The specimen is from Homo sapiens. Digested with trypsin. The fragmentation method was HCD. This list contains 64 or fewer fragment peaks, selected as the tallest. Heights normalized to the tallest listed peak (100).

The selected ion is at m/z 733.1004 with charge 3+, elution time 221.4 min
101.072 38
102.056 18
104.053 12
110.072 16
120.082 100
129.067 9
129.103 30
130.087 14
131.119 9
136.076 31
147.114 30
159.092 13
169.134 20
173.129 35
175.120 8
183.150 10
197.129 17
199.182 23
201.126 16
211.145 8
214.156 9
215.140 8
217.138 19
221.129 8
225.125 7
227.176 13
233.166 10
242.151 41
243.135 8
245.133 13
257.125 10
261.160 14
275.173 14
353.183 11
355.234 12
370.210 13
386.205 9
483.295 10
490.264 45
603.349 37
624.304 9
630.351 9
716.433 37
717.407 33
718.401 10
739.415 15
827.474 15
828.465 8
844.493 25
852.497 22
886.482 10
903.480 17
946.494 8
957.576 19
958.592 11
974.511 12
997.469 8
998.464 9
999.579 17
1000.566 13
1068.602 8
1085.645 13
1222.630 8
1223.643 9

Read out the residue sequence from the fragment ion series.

The precursor, m/z 733.1004 with charge state 3+, has neutral mass 2196.279 Da.

y-ion ladder, read starting at the C-terminus, from H2O plus a proton (19.018):
y1 147.114: +128.096 = K
y2 275.173: +128.059 = Q
y4 490.264: +215.091 = a gap consistent with N + T, or Q + S
y5 603.349: +113.085 = L/I
y6 716.433: +113.084 = L/I
y7 844.493: +128.060 = Q
y8 957.576: +113.083 = L/I
y9 1085.645: +128.069 = Q
Taking the last y ion from MH+ leaves 1111.64 = a gap, not read here

Reading the b ions from the N-terminus, with a proton (1.007) as the start:
b2 227.176: +226.169 = perhaps L/I + L/I
b3 355.234: +128.058 = Q
b4 483.295: +128.061 = Q
b6 739.415: +256.120 = perhaps Q + Q
b7 852.497: +113.082 = L/I
b8 999.579: +147.082 = F

The complement of y 1085.645 lies 113.07 from b 999.579: L/I

Result: (226.169 Da)QQ(256.120 Da)LFLQLQLL(215.091 Da)QK, incomplete where a mass is shown. Each L may be isoleucine.

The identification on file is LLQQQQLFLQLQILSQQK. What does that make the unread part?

The gap of 226.169 is LL, calculated 226.168.
The gap of 256.120 is QQ, calculated 256.117.
The gap of 215.091 is SQ, calculated 215.091.
Peptide mass: 2196.263 Da (calculated).

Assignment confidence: confident
Matched peaks: immonium Q (101.072), immonium F (120.082), y(1)-H2O (129.103), y(1)-NH3 (130.087), y(1) (147.114), internal LS-CO (173.129), a(2) (199.182), internal LS (201.126), internal LQ-CO (214.156), b(2) (227.176), internal LF-CO (233.166), internal LQ (242.151), internal QQ (257.125), internal LF (261.160), y(2) (275.173), b(3) (355.234), internal LQQ (370.210), y(3)-NH3 (386.205), b(4) (483.295), y(4) (490.264), y(5) (603.349), y(6) (716.433), b(6) (739.415), y(7)-NH3 (827.474), y(7) (844.493), b(7) (852.497), y(8) (957.576), b(8) (999.579), y(9)-NH3 (1068.602), y(9) (1085.645)